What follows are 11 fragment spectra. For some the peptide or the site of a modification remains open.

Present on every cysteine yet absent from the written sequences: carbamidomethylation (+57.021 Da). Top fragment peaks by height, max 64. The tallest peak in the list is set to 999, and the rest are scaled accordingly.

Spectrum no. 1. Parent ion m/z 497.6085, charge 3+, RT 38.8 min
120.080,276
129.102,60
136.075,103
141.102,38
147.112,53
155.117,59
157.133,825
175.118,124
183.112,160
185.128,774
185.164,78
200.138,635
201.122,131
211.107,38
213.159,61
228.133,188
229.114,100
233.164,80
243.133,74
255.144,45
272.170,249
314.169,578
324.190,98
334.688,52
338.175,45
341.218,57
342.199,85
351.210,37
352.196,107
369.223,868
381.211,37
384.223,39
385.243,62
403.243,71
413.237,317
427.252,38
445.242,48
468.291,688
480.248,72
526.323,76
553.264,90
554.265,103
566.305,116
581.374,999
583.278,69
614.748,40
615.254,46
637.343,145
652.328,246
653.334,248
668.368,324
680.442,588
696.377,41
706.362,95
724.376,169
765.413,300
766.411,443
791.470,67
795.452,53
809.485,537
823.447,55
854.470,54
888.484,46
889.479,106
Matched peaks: no ion series assigned
Proposed peptide: no reliable match

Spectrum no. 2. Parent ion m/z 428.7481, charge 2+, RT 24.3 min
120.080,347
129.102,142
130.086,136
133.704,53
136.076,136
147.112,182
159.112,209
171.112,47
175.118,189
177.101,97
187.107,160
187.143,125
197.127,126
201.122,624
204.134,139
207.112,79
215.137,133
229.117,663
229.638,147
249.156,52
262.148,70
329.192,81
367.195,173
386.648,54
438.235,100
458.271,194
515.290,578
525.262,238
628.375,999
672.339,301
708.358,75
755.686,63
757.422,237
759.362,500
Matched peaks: y_1 +R at 175.118; y_2 +S at 262.148; y_4 +PV at 458.271; y_4++ at 229.638; y_5 +G at 515.290; y_6 +L at 628.375; y_7 +E at 757.422; b_2 +VE at 229.117; a_2 at 201.122; int. VS-CO at 159.112; int. LG at 171.112; int. VS at 187.107; int. PV at 197.127
Proposed peptide: VELGPVSR 0.95
Modified residues: none
Elemental formula: C37H65N11O12
Mass error: +0.3 ppm
Intensity explained: 57%

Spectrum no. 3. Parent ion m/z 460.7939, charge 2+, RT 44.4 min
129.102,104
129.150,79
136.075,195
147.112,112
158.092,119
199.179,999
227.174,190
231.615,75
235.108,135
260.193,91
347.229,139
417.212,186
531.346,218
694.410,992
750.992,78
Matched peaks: y_1 +K at 147.112; y_2 +I at 260.193; y_3 +S at 347.229; y_5 +AL at 531.346; y_6 +Y at 694.410; b_2 +LI at 227.174; y_1-H2O at 129.102; a_2 at 199.179; int. YA at 235.108; immonium Y at 136.075
Proposed peptide: LIYALSIK 0.90
Modified residues: none
Elemental formula: C45H77N9O11
Mass error: -1.1 ppm
Intensity explained: 86%

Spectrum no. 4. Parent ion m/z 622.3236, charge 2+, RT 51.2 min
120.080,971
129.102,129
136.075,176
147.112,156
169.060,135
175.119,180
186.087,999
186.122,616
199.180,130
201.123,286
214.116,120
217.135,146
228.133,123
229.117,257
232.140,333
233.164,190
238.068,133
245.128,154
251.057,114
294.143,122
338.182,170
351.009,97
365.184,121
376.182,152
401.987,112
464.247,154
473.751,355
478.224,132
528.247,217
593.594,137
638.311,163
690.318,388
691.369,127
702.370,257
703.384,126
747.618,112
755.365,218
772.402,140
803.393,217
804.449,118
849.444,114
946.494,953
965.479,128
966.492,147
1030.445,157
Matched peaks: y_1 +K at 147.112; y_2 +M(+15.99) at 294.143; y_3 +A at 365.184; y_4 +Y at 528.247; y_6 +NI at 755.365; b_2 +ID at 229.117; b_3 +F at 376.182; y_1-H2O at 129.102; y_4-CH4SO at 464.247; y_6-CH4SO at 691.369; a_2 at 201.123; immonium F at 120.080; immonium Y at 136.075
Proposed peptide: IDFLNIYAM(+15.99)K 0.95
Modified residues: oxidation on M9
Elemental formula: C58H90N12O16S
Mass error: +0.6 ppm
Intensity explained: 29%

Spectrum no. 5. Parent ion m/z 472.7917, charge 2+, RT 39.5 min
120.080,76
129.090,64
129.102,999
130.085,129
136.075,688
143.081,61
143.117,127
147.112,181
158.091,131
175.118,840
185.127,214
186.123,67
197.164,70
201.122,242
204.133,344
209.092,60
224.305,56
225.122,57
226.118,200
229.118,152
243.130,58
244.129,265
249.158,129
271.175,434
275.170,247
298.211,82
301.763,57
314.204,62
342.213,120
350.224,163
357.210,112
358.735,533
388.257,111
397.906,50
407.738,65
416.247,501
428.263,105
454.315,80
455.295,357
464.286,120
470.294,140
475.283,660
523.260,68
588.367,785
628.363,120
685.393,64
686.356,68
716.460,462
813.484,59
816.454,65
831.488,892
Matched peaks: y_1 +K at 147.112; y_3 +QL at 388.257; y_4 +S at 475.283; y_5 +L at 588.367; y_6 +K at 716.460; y_6++ at 358.735; b_2 +DL at 229.118; b_3 +K at 357.210; b_4 +L at 470.294; b_6 +SQ at 685.393; y_1-H2O at 129.102; y_1-NH3 at 130.085; y_6-NH3++ at 350.224; a_2 at 201.122
Proposed peptide: DLKLSQLK 0.85; LDKLSQLK 0.10
Modified residues: none
Elemental formula: C42H77N11O13
Mass error: -1.5 ppm
Intensity explained: 40%

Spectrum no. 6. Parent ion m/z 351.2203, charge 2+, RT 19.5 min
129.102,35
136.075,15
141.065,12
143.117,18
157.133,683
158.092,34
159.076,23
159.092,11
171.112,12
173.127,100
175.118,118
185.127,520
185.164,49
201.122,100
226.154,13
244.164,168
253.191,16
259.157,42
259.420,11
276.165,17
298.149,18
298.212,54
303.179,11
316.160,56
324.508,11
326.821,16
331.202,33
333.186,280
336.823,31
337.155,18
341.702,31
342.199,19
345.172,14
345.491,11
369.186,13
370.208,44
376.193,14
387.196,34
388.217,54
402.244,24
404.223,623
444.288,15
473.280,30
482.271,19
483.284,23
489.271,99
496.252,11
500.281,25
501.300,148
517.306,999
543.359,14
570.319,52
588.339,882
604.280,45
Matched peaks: y_1 +R at 175.118; y_2 +T at 276.165; y_4 +GA at 404.223; y_5 +L at 517.306; y_5++ at 259.157; y_6 +A at 588.339; b_2 +LA at 185.127; b_3 +L at 298.212; y_1-NH3 at 158.092; y_4-NH3 at 387.196; y_5-NH3 at 500.281; a_2 at 157.133; int. LG-CO at 143.117; int. LG at 171.112
Proposed peptide: LALGATR 0.70; LALAGTR 0.05

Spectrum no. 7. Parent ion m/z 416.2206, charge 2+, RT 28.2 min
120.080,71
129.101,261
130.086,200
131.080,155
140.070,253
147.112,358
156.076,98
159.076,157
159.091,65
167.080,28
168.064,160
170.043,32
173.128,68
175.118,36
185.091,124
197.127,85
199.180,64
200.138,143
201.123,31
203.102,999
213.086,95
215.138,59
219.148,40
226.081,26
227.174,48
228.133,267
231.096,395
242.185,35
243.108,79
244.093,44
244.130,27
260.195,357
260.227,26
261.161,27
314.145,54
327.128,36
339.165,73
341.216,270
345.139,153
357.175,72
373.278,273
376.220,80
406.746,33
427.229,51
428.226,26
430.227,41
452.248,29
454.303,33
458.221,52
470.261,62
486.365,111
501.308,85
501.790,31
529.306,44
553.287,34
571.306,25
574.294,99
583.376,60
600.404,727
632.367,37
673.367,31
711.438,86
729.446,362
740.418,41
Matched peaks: no ion series assigned
Proposed peptide: unidentified

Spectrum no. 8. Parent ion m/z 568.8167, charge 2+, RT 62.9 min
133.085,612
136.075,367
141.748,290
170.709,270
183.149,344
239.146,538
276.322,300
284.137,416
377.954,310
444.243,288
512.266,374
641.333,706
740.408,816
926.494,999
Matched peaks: y_5 at 641.333; y_6 +V at 740.408; y_7 +W at 926.494; y_8++ +P at 512.266; a_2 at 183.149; int. PW at 284.137
Proposed peptide: LPWVAFFTR 0.95
Modified residues: none
Elemental formula: C58H81N13O11
Mass error: +0.9 ppm
Intensity explained: 55%

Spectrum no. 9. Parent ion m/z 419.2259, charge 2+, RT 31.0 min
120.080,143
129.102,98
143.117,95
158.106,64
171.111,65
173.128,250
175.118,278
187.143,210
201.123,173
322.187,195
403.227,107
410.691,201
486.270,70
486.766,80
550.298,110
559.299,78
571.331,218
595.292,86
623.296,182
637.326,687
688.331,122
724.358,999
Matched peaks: y_1 +R at 175.118; y_3 +LD at 403.227; y_4 +F at 550.298; y_5 +S at 637.326; y_6 +S at 724.358; b_2 +IS at 201.123; a_2 at 173.128; immonium F at 120.080
Proposed peptide: ISSFLDR 0.90
Modified residues: none
Elemental formula: C37H60N10O12
Mass error: -2.3 ppm
Intensity explained: 61%

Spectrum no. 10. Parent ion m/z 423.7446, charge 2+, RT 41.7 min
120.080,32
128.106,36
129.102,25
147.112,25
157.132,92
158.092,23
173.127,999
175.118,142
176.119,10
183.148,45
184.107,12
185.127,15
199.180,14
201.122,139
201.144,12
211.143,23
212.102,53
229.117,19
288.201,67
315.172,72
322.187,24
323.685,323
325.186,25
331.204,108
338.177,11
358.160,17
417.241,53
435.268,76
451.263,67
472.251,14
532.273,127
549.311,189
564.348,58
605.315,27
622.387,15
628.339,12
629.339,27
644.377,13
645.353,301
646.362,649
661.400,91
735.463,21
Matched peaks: y_1 +R at 175.118; y_2 +F at 322.187; y_3 +L at 435.268; y_4 +N at 549.311; y_5 +P at 646.362; y_5++ at 323.685; b_2 +SI at 201.122; y_1-NH3 at 158.092; y_5-NH3 at 629.339; y_5-NH3++ at 315.172; a_2 at 173.127; int. IP-CO at 183.148; int. PN-CO at 184.107; int. IP at 211.143; int. PN at 212.102; int. IPN at 325.186; int. PNLF at 472.251; immonium F at 120.080; y_1 iso1 at 176.119
Proposed peptide: SIPNLFR 0.85
Modified residues: none
Elemental formula: C39H63N11O10
Mass error: -1.5 ppm
Intensity explained: 70%

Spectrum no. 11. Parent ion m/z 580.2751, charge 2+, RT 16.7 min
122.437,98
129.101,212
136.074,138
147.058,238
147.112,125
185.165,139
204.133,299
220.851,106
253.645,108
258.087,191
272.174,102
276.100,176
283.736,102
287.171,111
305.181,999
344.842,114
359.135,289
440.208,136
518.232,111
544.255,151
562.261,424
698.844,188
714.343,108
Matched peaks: no ion series assigned
Proposed peptide: no reliable match

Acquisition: Species: Caenorhabditis elegans. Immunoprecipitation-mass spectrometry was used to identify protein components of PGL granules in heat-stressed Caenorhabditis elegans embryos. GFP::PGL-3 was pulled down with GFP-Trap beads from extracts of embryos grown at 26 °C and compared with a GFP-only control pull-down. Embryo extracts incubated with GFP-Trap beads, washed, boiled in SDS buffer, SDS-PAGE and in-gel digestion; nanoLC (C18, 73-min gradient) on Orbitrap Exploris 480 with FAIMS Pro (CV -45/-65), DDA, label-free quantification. Experimental condition: material: embryos; treatment: heat stress (26 °C); extract: GFP-Trap immunoprecipitation. Protease used: trypsin. Fragmentation was carried out by HCD, with Orbitrap Exploris 480 as the instrument.